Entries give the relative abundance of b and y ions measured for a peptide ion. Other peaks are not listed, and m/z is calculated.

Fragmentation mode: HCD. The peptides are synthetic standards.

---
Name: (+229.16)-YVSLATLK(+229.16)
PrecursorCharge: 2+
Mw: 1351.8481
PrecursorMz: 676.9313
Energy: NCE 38
MZ: [376.276, 393.234, 489.360, 492.302, 579.334, 590.407, 661.445, 692.418, 763.455, 774.529, 861.561, 864.503, 960.629, 977.587]
RelativeIntensity: [659, 999, 270, 450, 390, 350, 370, 270, 280, 120, 320, 170, 200, 50]
ion: ["y1", "b1", "y2", "b2", "b3", "y3", "y4", "b4", "b5", "y5", "y6", "b6", "y7", "b7"]

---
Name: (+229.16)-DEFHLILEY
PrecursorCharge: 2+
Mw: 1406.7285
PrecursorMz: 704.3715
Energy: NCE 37
MZ: [182.081, 345.197, 379.687, 436.229, 474.240, 492.771, 549.313, 621.308, 758.367, 871.451, 984.535]
RelativeIntensity: [20, 30, 999, 340, 100, 70, 10, 549, 350, 80, 20]
ion: ["y1", "b1", "b4++", "b5++", "b2", "b6++", "b7++", "b3", "b4", "b5", "b6"]

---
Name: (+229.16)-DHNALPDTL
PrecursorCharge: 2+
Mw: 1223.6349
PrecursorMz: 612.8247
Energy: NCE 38
MZ: [132.102, 233.150, 334.172, 345.197, 348.177, 390.714, 445.229, 482.256, 558.313, 596.299, 667.336, 780.420, 992.500]
RelativeIntensity: [45, 224, 999, 146, 34, 45, 247, 269, 11, 449, 898, 449, 22]
ion: ["y1", "y2", "b4++", "b1", "y3", "b5++", "y4", "b2", "y5", "b3", "b4", "b5", "b7"]

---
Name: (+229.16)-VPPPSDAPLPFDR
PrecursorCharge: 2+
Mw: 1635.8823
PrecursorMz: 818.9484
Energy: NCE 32
MZ: [175.119, 329.239, 426.291, 534.267, 557.780, 606.306, 654.833, 744.404, 815.441, 822.456, 893.493, 930.468, 1017.500, 1103.630, 1114.553, 1211.605, 1308.658, 1462.778]
RelativeIntensity: [170, 999, 60, 60, 100, 689, 649, 120, 539, 80, 20, 30, 40, 20, 220, 130, 919, 20]
ion: ["y1", "b1", "b2", "y4", "y10++", "y11++", "y12++", "y6", "y7", "b6", "b7", "y8", "y9", "b9", "y10", "y11", "y12", "b12"]

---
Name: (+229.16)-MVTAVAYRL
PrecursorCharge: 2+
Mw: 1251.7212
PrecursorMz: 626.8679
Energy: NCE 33
MZ: [132.102, 288.203, 361.211, 451.266, 460.279, 522.303, 561.327, 621.372, 632.364, 692.409, 731.432, 793.457, 802.469, 892.525, 965.533]
RelativeIntensity: [20, 50, 559, 40, 350, 70, 999, 80, 490, 120, 480, 320, 519, 380, 120]
ion: ["y1", "y2", "b1", "y3", "b2", "y4", "b3", "y5", "b4", "y6", "b5", "y7", "b6", "y8", "b7"]

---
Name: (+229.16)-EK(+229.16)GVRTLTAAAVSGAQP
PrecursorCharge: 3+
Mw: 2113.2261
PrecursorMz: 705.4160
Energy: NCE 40
MZ: [116.071, 244.129, 315.166, 359.213, 514.834, 565.358, 621.900, 672.424, 707.943, 716.471, 743.461, 778.980, 828.514, 872.030, 900.541, 936.059, 1000.089, 1556.952]
RelativeIntensity: [450, 30, 10, 20, 30, 10, 20, 60, 220, 20, 719, 999, 230, 140, 300, 70, 20, 10]
ion: ["y1", "y2", "y3", "b1", "b5++", "b6++", "b7++", "b8++", "b9++", "b2", "b10++", "b11++", "b12++", "b13++", "b14++", "b15++", "b16++", "b11"]

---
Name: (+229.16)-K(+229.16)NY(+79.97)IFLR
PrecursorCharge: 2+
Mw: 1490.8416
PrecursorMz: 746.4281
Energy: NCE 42
MZ: [175.119, 288.203, 435.271, 529.296, 548.355, 587.428, 602.830, 659.372, 701.471, 905.428, 944.501, 1204.653, 1317.737]
RelativeIntensity: [999, 200, 150, 190, 110, 170, 130, 80, 150, 70, 90, 50, 150]
ion: ["y1", "y2", "y3", "b4++", "y4", "b1", "b5++", "b6++", "b2", "y6", "b3", "b5", "b6"]